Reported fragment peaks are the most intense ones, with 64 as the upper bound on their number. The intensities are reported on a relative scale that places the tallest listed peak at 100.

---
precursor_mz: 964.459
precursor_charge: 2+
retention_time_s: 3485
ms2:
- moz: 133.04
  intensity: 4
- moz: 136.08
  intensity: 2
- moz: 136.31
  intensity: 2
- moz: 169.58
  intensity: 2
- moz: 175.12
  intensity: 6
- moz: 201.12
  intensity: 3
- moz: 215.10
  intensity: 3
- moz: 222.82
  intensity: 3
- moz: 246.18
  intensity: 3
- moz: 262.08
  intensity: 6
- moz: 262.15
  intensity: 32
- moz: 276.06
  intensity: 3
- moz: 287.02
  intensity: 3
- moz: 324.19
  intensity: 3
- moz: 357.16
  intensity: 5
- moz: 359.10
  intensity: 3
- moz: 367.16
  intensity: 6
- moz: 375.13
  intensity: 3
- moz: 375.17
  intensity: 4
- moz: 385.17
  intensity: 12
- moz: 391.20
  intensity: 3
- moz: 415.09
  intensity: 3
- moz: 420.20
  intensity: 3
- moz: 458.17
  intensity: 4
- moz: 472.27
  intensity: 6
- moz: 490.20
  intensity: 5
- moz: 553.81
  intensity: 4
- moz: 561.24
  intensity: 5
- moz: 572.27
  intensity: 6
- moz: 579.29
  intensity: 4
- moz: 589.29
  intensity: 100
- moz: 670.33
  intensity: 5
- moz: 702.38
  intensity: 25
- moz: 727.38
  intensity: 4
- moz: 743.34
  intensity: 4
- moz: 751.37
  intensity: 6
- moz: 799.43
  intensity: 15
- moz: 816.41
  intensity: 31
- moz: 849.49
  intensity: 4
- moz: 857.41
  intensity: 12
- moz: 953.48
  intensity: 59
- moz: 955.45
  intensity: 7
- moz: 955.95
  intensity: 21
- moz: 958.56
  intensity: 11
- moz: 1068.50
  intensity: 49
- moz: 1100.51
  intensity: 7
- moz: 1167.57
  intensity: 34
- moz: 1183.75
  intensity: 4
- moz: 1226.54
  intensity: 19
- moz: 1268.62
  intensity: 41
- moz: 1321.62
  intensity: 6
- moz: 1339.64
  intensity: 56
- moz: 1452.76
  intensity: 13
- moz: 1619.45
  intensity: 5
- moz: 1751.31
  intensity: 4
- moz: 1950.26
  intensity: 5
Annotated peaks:
ion	m/z
y1 +R	175.12
y2 +S	262.15
y3 +E	391.20
y5 +PT	589.29
y6 +I	702.38
y7 +N	816.41
y8 +H	953.48
y9 +D	1068.50
y10 +V	1167.57
y11 +T	1268.62
y13 +LA	1452.76
y15++ +C[Carbamidomethyl]T	857.41
b2 +VD	215.10
b3 +C[Carbamidomethyl]	375.13
b11	1226.54
b12 +I	1339.64
b12++	670.33
y5-NH3	572.27
b4-H2O	458.17
b7-H2O	743.34
b12-H2O	1321.62
precursor-H2O++	955.45
precursor-NH3++	955.95
internal TV	201.12
internal C[Carbamidomethyl]T	262.08
internal DC[Carbamidomethyl]	276.06
internal DC[Carbamidomethyl]TL	490.20
immonium C(cam)	133.04
Peptide candidates:
1. VDC[Carbamidomethyl]TLATVDHNIPTESR - 99%
Mods: carbamidomethylation on C3
Elemental formula: C79H130N24O30S
Theoretical neutral mass: 1926.9105 Da
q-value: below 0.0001
Precursor neutral mass: 1926.903 Da
Order not fixed by the main ion series: V1-D2, L5-A6, P13-T14

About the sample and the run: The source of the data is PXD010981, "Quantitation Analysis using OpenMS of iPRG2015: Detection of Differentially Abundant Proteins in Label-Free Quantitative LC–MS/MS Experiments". The sample comes from Saccharomyces cerevisiae. Protein cleavage by trypsin. Peptides were fragmented with HCD and the spectra were recorded on Q Exactive.